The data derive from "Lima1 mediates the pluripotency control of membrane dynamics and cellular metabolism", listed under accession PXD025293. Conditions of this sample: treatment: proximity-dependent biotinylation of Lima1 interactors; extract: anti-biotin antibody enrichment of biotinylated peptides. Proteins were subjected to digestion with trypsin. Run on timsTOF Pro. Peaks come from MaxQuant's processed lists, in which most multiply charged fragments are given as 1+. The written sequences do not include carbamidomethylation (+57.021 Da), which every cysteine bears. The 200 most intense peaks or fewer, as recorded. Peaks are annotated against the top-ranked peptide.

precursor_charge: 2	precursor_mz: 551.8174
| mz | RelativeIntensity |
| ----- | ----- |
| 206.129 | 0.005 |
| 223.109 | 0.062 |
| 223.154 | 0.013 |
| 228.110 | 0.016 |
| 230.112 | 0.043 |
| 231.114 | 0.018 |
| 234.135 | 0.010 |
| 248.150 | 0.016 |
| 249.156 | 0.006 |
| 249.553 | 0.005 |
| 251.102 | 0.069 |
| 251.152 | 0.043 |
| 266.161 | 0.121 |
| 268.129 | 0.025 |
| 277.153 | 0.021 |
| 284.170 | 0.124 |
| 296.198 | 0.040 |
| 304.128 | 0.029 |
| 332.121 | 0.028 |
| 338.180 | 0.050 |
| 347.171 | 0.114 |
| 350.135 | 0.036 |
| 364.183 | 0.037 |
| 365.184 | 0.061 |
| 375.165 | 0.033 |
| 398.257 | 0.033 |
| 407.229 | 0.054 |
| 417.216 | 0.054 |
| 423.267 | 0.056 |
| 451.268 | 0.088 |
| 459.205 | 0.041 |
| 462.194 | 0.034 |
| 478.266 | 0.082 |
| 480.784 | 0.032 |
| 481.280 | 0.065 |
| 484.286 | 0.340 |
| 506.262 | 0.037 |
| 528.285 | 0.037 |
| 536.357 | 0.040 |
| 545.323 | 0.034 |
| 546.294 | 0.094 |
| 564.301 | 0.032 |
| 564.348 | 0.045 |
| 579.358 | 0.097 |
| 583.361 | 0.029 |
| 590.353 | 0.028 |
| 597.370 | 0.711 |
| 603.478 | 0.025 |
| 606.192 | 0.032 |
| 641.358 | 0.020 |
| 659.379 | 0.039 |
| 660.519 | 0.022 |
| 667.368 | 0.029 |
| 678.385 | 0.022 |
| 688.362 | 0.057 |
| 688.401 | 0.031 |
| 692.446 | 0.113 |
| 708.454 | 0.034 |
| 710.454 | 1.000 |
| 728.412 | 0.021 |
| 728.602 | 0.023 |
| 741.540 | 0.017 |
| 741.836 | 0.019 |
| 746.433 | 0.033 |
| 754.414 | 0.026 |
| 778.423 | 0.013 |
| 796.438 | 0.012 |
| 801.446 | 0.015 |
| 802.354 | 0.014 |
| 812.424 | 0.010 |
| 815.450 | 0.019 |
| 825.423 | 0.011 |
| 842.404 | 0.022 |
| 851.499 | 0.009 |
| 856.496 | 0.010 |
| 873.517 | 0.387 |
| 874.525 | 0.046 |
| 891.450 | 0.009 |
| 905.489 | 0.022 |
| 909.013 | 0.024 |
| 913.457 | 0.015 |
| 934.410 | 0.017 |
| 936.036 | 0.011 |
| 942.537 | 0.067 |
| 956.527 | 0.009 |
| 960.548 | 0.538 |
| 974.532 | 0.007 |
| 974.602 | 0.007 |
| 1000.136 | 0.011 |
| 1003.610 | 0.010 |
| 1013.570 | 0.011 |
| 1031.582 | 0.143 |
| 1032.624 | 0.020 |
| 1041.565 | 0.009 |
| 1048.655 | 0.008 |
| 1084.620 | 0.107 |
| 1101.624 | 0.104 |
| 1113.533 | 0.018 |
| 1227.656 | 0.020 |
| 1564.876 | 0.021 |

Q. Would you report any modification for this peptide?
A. No reportable modification.

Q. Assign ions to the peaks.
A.
284.170: y2 +HK
484.286: y4 +SI
597.370: y5 +L
710.454: y6 +L
873.517: y7 +Y
960.548: y8 +S
480.784: y8++
1031.582: y9 +A
230.112: b3 +AAS
506.262: b5 +YL
956.527: b9
266.161: y2-H2O
579.358: y5-H2O
692.446: y6-H2O
856.496: y7-NH3
942.537: y8-H2O
1013.570: y9-H2O
375.165: b4-H2O
688.362: b7-H2O
801.446: b8-H2O
478.266: a5
223.109: int(SY-CO)
223.154: int(IH-CO)
251.102: int(SY)
251.152: int(IH)
277.153: int(YL)
338.180: int(SIH)
364.183: int(SYL)
451.268: int(LSIH)
874.525: y7 isotope

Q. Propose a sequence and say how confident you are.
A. AASYLLSIHK (secure)

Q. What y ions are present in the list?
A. y2, y4, y5, y6, y7, y8 and y9.

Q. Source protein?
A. Gem-associated protein 5 (Gemin5, Q8BX17), residues 980 to 989.